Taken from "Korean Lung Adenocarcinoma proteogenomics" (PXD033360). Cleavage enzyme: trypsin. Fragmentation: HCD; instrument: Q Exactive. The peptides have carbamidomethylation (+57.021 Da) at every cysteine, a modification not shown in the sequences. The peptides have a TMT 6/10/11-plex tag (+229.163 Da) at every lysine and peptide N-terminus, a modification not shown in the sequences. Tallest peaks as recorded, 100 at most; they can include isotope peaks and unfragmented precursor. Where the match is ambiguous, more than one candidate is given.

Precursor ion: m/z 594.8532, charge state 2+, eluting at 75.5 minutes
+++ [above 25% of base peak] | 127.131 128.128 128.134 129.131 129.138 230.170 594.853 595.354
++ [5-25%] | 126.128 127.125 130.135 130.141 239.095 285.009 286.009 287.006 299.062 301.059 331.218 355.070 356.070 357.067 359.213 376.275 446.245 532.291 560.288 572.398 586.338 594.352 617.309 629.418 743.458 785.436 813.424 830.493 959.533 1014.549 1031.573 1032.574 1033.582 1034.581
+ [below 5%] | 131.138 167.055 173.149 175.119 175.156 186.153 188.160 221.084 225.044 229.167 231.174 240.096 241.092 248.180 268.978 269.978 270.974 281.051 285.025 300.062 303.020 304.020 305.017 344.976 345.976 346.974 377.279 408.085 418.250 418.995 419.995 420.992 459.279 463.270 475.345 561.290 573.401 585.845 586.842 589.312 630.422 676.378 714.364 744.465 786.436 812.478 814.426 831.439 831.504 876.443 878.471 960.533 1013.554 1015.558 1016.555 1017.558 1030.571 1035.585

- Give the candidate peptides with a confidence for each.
  ESNGPVK
Estimated probability: 99%

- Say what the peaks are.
  tag reporter 126.128, tag reporter 127.125, tag reporter 127.131, tag reporter 128.128, tag reporter 128.134, tag reporter 129.131, tag reporter 129.138, tag reporter 130.135, tag reporter 130.141, tag reporter 131.138, intact tag 230.170, intact tag isotope 231.174, a1 331.218, b1 359.213, y1 376.275, y1 isotope 377.279, a2 418.250, b2 446.245, y2 475.345, a3 532.291, b3 560.288, b3 isotope 561.290, y3 572.398, y3 isotope 573.401, precursor-H2O 2+ 585.845, precursor-NH3 2+ 586.338, precursor-NH3 2+ isotope 586.842, a4 589.312, precursor 2+ 594.853, precursor 2+ isotope 595.354, b4 617.309, y4 629.418, y4 isotope 630.422, b5 714.364, y5 743.458, y5 isotope 744.465, a6 785.436, a6 isotope 786.436, y6-H2O 812.478, b6 813.424, b6 isotope 814.426, y6 830.493, y6 isotope 831.504

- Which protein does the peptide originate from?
  Superoxide dismutase [Cu-Zn] (SOD1, P00441), residues 25 to 31.